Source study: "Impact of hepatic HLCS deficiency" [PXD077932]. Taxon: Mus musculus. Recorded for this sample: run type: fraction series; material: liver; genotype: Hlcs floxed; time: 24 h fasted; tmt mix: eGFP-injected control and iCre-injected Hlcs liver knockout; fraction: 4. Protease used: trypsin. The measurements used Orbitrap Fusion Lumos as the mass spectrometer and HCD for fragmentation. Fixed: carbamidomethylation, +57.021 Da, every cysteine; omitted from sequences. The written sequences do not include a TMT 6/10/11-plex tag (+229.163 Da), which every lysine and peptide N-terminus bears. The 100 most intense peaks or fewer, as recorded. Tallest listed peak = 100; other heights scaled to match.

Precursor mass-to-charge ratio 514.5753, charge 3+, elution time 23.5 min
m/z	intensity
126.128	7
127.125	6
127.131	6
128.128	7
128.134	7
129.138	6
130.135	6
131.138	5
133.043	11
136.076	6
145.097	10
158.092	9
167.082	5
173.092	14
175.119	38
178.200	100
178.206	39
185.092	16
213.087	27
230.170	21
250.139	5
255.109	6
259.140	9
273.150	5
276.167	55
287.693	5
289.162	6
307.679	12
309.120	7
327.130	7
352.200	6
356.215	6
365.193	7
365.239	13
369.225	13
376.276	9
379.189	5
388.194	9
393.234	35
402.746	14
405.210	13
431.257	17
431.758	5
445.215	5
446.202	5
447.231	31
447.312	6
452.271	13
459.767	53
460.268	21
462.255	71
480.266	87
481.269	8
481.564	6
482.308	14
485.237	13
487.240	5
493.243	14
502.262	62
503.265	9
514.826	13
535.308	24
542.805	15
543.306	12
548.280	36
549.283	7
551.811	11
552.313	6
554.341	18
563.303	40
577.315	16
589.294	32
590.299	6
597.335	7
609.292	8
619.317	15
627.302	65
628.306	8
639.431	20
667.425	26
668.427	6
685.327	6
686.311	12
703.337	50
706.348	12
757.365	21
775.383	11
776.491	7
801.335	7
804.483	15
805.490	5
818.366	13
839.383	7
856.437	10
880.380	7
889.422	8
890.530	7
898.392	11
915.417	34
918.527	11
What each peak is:
* 175.12 = y1 +R
* 276.17 = y2 +T
* 405.21 = y3 +E
* 502.26 = y4 +P
* 589.29 = y5 +S
* 703.34 = y6 +N
* 818.37 = y7 +D
* 915.42 = y8 +P
* 393.23 = b1 +Y
* 480.27 = b2 +S
* 627.30 = b3 +M[Oxidation]
* 839.38 = b5 +PD
* 158.09 = y1-NH3
* 259.14 = y2-NH3
* 485.24 = y4-NH3
* 685.33 = y6-H2O
* 686.31 = y6-NH3
* 801.34 = y7-NH3
* 898.39 = y8-NH3
* 462.26 = b2-H2O
* 563.30 = b3-CH4SO
* 609.29 = b3-H2O
* 706.35 = b4-H2O
* 775.38 = b5-CH4SO
* 889.42 = b6-CH4SO
* 365.24 = a1
* 452.27 = a2
* 493.24 = prec-CH4SO^3
* 167.08 = int SP-H2O
* 185.09 = int SP
* 213.09 = int PD
* 327.13 = int PDN
* 136.08 = imm. Y
* 230.17 = cleaved tag
* 126.13 = reporter
* 127.13 = reporter
* 127.13 = reporter
* 128.13 = reporter
* 128.13 = reporter
* 129.14 = reporter
* 130.14 = reporter
* 131.14 = reporter
* 481.27 = b2 iso1
* 503.27 = y4 iso1
* 590.30 = y5 iso1
* 628.31 = b3 iso1
Possible peptides: {"YSM[Oxidation]PDNSPETR": 0.99}
Formula: C61[13C]4H101N16[15N]O24S
Cleavages seen: 10 of 10
Protein: Tensin-1 (Tns1, E9Q0S6)
Protein positions: 1593-1603
Neutral mass: 1540.704 Da
Residues the ladder does not order: none